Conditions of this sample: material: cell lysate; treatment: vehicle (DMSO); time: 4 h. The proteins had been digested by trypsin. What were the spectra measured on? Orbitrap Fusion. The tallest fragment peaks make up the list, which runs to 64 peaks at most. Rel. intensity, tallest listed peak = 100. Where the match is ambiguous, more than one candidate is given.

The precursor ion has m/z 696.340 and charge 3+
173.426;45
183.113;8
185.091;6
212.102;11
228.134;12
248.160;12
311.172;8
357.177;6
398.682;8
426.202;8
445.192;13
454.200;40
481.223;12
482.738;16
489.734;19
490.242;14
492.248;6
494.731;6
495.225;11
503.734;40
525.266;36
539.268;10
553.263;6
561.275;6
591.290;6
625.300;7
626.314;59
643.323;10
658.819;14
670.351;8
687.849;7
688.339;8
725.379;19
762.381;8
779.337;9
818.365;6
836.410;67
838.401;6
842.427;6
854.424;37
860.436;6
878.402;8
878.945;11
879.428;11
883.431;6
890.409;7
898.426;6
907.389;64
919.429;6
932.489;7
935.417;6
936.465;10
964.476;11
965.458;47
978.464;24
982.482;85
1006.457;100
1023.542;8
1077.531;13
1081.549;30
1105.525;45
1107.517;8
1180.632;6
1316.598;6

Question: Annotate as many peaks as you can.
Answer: 228.134 [int. QV], 248.160 [y2], 357.177 [int. VQT(fo)], 445.192 [b8-18(2+)], 454.200 [b8(2+)], 482.738 [y9-18(2+)], 494.731 [b9-18(2+)], 503.734 [b9(2+)], 525.266 [y5], 553.263 [b10(2+)], 626.314 [y6], 725.379 [y7], 779.337 [b7], 836.410 [y8-18], 854.424 [y8], 878.945 [y15(2+)], 907.389 [b8], 936.465 [y16(2+)], 964.476 [y9-18], 965.458 [y9-17], 978.464 [a9], 982.482 [y9], 1006.457 [b9], 1077.531 [a10], 1081.549 [y10], 1105.525 [b10]

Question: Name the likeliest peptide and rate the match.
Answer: AGSDERYQVVQT(fo)VTGGYTK
P(correct): 0.90

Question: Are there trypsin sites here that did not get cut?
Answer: 1, on the C-terminal side of R6.